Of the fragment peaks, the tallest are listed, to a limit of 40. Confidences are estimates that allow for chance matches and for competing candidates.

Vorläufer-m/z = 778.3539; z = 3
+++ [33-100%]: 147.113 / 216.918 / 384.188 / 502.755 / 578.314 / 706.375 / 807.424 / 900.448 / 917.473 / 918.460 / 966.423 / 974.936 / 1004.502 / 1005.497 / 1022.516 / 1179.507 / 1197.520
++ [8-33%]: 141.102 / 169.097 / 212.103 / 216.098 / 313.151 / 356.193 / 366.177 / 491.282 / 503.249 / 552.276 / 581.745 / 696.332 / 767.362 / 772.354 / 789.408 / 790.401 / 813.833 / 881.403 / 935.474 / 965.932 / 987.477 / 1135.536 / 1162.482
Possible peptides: no reliable match
Neutral mass: 2332.040 Da

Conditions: The biological source of the sample is Bos taurus. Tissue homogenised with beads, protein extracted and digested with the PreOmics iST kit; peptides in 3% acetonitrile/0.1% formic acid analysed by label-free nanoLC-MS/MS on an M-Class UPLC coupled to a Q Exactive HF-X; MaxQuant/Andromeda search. The proteins underwent trypsin digestion. Fragmentation by HCD.